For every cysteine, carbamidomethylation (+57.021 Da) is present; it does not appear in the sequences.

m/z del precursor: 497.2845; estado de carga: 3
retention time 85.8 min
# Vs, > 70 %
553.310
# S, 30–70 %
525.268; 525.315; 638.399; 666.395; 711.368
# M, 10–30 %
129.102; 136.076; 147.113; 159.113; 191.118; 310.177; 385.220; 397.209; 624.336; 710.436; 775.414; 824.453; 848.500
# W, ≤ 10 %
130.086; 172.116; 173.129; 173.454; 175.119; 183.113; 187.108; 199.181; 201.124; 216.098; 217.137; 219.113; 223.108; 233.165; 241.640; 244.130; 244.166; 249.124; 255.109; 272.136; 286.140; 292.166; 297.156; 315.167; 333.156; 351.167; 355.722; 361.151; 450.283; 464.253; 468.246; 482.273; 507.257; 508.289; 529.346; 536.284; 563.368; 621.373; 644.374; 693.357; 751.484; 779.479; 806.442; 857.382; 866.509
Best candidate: RDLPAILSVGASYK [high]
Mods: none; Calculated monoisotopic mass: 1488.8300 Da; Error: +1.1 ppm; Explained intensity: 81%; Protein match: Outer membrane protein transport protein, Ompp1/FadL/TodX family (HMPREF0397_0080, D5RA45); Protein positions: 329-342; Order taken from the database: R1-D2
Fragment ions:
129.102	y1-H2O
130.086	y1-NH3
136.076	Imm-Y
147.113	y1
159.113	internal SV-CO
173.129	internal LS-CO
183.113	internal LS-H2O
187.108	internal SV
201.124	internal LS
216.098	internal GAS
241.640	b4++
244.130	internal SVG
255.109	b2-NH3
272.136	b2
292.166	y2-H2O
310.177	y2
315.167	internal SVGA
385.220	b3
397.209	y3
468.246	y4
482.273	b4
507.257	y5-H2O
525.268	y5
525.315	a5
536.284	b5-NH3
553.310	b5
624.336	y6
638.399	a6
666.395	b6
693.357	y7-H2O
711.368	y7
751.484	a7
779.479	b7
806.442	y8-H2O
824.453	y8
848.500	b8-H2O
866.509	b8

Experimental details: Source species: Fusobacterium nucleatum subsp. nucleatum ATCC 23726. Sample conditions: strain: ATCC 23726; material: cells; genome: NZ_CP028109.1. Digestion: trypsin. These are HCD spectra acquired on Orbitrap Fusion.